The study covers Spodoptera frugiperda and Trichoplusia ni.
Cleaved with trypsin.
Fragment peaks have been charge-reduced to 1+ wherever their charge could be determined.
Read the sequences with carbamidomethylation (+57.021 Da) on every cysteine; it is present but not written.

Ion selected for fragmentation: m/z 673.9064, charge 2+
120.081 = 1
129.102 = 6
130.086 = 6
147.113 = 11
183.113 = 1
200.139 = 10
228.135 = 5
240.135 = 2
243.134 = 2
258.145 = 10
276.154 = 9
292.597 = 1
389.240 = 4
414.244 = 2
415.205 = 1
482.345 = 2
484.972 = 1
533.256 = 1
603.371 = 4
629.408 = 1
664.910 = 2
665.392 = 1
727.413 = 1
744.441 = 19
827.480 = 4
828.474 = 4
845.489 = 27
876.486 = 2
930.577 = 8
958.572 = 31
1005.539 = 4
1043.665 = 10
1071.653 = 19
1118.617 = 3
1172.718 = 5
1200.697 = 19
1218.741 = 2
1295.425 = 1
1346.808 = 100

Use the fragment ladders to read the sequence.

The precursor, m/z 673.9064 with charge state 2+, has neutral mass 1345.798 Da.

y-ion series, C-terminus onward, starting at 19.018 (water plus a proton):
y1 147.113: +128.095 = K
y2 276.154: +129.041 = E
y3 389.240: +113.086 = L/I
y5 603.371: +214.131 = maybe L/I + T; order not shown
Last y -> MH+ (whole peptide): 743.43 = a gap (residues unknown)

b ions, from the N-terminus, starting at a proton (1.007):
b ion 482.345: +481.338 = a gap (residues unknown)
b ion 629.408: +147.063 = F
b ion 744.441: +115.033 = D
b ion 845.489: +101.048 = T
b ion 958.572: +113.083 = L/I
b ion 1071.653: +113.081 = L/I
b ion 1200.697: +129.044 = E
Between the last b ion and the whole peptide (MH+ - H2O): 128.10 = K

Result: (481.338 Da)FDTLLEK, incomplete where a mass is shown. I and L are not distinguished.

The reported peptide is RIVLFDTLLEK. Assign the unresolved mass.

481.338 = RIVL (calculated 481.338)
The whole peptide comes to 1345.797 Da, against 1345.798 measured.

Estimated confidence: 99%
Ion assignments: 147.11 is y(1); 276.15 is y(2); 389.24 is y(3); 603.37 is y(5); 482.35 is b(4); 629.41 is b(5); 744.44 is b(6); 845.49 is b(7); 958.57 is b(8); 1071.65 is b(9); 1200.70 is b(10); 129.10 is y(1)-H2O; 130.09 is y(1)-NH3; 258.15 is y(2)-H2O; 727.41 is b(6)-NH3; 827.48 is b(7)-H2O; 414.24 is b(7)-H2O 2+; 930.58 is a(8); 1043.67 is a(9); 665.39 is prec-NH3 2+; 1346.81 is prec; 243.13 is internal-LE; 120.08 is imm F